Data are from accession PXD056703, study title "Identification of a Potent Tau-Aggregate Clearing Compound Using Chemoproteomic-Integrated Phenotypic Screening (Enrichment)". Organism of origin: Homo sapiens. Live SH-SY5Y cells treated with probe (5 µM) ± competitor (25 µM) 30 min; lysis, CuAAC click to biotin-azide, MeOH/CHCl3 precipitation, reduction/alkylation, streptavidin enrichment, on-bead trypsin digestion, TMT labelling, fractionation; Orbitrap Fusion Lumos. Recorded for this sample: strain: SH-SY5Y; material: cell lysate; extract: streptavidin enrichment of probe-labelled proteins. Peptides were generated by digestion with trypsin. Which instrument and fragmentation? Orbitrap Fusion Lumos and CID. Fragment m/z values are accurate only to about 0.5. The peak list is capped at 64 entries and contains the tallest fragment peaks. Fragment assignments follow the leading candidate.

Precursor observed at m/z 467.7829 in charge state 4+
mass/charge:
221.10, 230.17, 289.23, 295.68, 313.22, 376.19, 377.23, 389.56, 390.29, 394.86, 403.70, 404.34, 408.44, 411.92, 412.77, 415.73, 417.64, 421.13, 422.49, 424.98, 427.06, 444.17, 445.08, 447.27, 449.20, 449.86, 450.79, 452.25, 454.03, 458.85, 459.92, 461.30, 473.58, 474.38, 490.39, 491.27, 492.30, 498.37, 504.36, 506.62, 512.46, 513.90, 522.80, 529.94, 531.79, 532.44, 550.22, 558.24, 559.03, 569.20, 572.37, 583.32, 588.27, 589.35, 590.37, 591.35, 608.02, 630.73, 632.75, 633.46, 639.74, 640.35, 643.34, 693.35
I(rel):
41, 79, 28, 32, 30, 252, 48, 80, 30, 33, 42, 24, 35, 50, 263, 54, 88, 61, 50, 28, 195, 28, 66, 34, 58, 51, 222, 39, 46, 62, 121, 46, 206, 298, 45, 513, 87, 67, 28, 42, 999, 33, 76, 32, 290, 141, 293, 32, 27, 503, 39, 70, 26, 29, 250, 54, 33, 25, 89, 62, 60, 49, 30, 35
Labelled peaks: y1 +K[+229.1629] = 376.19 | y2 +D = 491.27 | y3 +V = 590.37 | y5++ +DK[+229.1629] = 531.79 | y7+++ +DK[+229.1629] = 512.46 | y8+++ +I = 550.22 | y9+++ +G = 569.20 | b2 +YG = 221.10 | b4 +ID = 449.20 | b7+++ +K[+229.1629]DK[+229.1629] = 427.06 | y1 iso1 = 377.23 | y2 iso1 = 492.30 | y3 iso1 = 591.35
Putative peptide: YGIDK[+229.1629]DK[+229.1629]VDK[+229.1629] [very strong, 99%]
Formula: C76[13C]12H145N16[15N]3O24 | Error: +0.1 ppm | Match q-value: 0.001